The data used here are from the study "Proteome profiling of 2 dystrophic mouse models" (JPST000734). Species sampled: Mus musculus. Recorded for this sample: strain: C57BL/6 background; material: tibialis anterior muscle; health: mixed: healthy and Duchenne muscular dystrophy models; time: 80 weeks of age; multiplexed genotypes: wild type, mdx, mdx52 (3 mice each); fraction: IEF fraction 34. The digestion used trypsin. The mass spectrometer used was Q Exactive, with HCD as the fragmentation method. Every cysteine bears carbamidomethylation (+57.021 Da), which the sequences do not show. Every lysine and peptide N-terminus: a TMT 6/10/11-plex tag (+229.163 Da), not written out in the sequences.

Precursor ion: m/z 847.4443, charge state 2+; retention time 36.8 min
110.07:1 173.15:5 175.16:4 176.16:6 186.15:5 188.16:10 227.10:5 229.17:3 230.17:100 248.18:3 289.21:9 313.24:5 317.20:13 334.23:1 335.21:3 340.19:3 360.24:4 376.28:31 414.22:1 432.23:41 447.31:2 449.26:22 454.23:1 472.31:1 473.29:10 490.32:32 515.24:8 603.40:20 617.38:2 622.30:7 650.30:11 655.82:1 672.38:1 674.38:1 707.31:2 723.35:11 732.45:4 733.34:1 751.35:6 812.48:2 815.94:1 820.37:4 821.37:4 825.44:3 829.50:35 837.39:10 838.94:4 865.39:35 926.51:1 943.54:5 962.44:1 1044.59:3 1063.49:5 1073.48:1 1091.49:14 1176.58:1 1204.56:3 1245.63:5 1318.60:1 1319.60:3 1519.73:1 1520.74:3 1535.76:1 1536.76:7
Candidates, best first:
#1 SDW[Dioxidation]TNPEINK | fairly high
Modifications: dioxidation on W3; Chemical formula: C68[13C]8H118N16[15N]2O25; Precursor error: +0.9 ppm; Cleavages seen: 9 of 9; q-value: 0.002; Neutral mass: 1692.874 Da; Order taken from the database: none
Marked peaks: {"227.10": "int. PE", "230.17": "tag ion", "289.21": "a1", "317.20": "b1", "340.19": "int. PEI", "376.28": "y1", "414.22": "b2-H2O", "432.23": "b2", "454.23": "int. NPEI", "472.31": "y2-H2O", "473.29": "y2-NH3", "490.32": "y2", "603.40": "y3", "622.30": "a3", "650.30": "b3", "723.35": "a4", "732.45": "y4", "733.34": "b4-H2O", "751.35": "b4", "812.48": "y5-NH3", "829.50": "y5", "837.39": "a5", "838.94": "p-NH3 2+", "865.39": "b5", "926.51": "y6-NH3", "943.54": "y6", "962.44": "b6", "1044.59": "y7", "1063.49": "a7", "1073.48": "b7-H2O", "1091.49": "b7", "1176.58": "a8", "1204.56": "b8", "1245.63": "y8-NH3"}